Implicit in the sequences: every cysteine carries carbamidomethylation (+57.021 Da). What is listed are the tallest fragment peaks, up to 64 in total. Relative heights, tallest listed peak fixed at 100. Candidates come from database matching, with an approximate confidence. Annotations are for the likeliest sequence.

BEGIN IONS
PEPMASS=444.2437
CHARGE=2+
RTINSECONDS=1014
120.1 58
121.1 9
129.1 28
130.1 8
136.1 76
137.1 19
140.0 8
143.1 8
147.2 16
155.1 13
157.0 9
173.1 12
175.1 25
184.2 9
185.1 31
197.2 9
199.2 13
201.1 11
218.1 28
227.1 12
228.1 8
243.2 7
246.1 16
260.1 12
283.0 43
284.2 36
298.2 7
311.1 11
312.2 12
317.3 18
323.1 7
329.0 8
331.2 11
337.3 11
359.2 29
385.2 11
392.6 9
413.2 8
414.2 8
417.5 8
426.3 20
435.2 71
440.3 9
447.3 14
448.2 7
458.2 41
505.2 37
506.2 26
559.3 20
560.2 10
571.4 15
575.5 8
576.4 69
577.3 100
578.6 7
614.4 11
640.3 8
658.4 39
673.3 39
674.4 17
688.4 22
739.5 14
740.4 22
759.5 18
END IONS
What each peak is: y1 +R[+10.0083] at 185.1 | y3 +SS at 359.2 | y4 +V at 458.2 | y5 +L at 571.4 | y6 +S at 658.4 | y7 +T at 759.5 | b3 +QTS at 317.3 | y4-H2O at 440.3 | y6-H2O at 640.3 | b4-NH3 at 413.2 | precursor-H2O++ at 435.2
Shortlist:
#1 QTSLVSSR[+10.0083], probability 0.99
Modifications: a heavy SILAC label on R8; Matched intensity: 22%; Backbone bonds with an ion: 6 of 7; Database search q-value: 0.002; Taxon: Homo sapiens; Precursor neutral mass: 886.473 Da

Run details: Organism of origin: Homo sapiens. Conditions of this sample: strain: HEK293 Flp-In T-REx; material: whole cell lysate; medium: SILAC DMEM high glucose with 10% dialyzed FBS; time: 72 h after siRNA transfection; silac mix: TRABD siRNA versus non-targeting siRNA. Cleaved with trypsin. Instrument used: Orbitrap Ascend. Fragmentation used: HCD. The fragment scans are low resolution (about ±0.5 m/z).